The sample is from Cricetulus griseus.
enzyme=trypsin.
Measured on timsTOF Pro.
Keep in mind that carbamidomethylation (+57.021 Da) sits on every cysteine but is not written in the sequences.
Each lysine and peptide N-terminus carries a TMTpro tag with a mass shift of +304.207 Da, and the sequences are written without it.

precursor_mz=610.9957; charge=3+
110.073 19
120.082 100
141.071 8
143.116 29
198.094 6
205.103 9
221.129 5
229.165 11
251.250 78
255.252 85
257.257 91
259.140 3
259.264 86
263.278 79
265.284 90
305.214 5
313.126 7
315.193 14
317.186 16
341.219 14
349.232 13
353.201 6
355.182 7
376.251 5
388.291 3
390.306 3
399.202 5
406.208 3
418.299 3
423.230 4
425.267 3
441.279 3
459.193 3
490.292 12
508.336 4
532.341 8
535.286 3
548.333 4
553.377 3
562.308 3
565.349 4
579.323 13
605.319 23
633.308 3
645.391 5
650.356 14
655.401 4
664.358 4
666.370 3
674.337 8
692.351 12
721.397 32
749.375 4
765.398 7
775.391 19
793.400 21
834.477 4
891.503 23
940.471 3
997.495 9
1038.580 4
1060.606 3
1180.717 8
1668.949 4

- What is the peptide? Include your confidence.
  ANDSTFGLAAGVFTR
Certainty: 0.99
Other possibilities: none

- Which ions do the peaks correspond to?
  * 120.082 = F immonium
* 259.140 = y2-NH3
* 305.214 = intact tag
* 376.251 = b1
* 406.208 = y3-NH3
* 423.230 = y3
* 490.292 = b2
* 579.323 = y5
* 605.319 = b3
* 650.356 = y6
* 664.358 = a4
* 674.337 = b4-H2O
* 692.351 = b4
* 721.397 = y7
* 775.391 = b5-H2O
* 793.400 = b5
* 834.477 = y8
* 891.503 = y9
* 940.471 = b6
* 997.495 = b7
* 1038.580 = y10

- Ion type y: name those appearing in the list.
  y3, y5, y6, y7, y8, y9 and y10.

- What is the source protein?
  4-trimethylaminobutyraldehyde dehydrogenase (Aldh9a1, A0A8C2N043), residues 436 to 450 (other genes whose proteins hold it: 1).

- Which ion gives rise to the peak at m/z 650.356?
  Peak m/z 650.356 -> y6: the last 6 residues (AGVFTR), charge 1+.

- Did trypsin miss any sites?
  Zero missed sites.